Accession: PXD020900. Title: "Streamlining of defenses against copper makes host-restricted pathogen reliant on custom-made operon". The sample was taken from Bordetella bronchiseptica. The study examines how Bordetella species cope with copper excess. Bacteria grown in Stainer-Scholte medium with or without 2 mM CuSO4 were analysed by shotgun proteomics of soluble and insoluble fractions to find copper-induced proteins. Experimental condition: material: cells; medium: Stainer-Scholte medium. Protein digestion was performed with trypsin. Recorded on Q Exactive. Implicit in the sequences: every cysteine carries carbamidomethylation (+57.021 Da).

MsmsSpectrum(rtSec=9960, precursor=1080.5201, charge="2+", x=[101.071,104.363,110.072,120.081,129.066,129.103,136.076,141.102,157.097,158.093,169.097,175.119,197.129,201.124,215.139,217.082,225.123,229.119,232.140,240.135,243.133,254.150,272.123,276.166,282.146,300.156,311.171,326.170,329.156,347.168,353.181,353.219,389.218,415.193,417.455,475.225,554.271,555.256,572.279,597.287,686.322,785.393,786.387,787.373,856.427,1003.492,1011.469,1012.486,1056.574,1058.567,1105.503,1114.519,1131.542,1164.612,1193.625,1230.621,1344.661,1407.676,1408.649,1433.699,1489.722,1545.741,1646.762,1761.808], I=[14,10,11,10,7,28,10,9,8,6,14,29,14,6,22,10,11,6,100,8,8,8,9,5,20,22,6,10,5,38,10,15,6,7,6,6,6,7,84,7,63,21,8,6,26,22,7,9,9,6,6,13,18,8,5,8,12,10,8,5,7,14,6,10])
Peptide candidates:
1. EIGVDTGGSNVQFAVNPQN[Deamidated]GR (99%)
Mods: deamidation on N19
Chemical formula: C90H142N28O34
Calculated monoisotopic mass: 2159.0243 Da
Precursor error: +0.6 ppm
Matched intensity: 72%
Cleavages seen: 16 of 20
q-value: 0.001
Taxon: Bordetella bronchiseptica
Measured neutral mass: 2159.026 Da
Fragment annotation:
101.071: Q immonium
120.081: F immonium
129.103: internal-GV-CO
157.097: internal-GV
158.093: y_1-NH3
175.119: y_1
215.139: a_2
217.082: internal-DT
225.123: b_2-H2O
232.140: y_2
243.133: b_2
272.123: internal-GVD
282.146: b_3-H2O
300.156: b_3
311.171: internal-VNP
329.156: y_3-H2O
347.168: y_3
475.225: y_4
555.256: y_5-NH3
572.279: y_5
597.287: b_6-H2O
686.322: y_6
785.393: y_7
856.427: y_8
1003.492: y_9
1011.469: b_11-H2O
1114.519: y_10-NH3
1131.542: y_10
1230.621: y_11
1344.661: y_12
1545.741: y_15
1761.808: y_17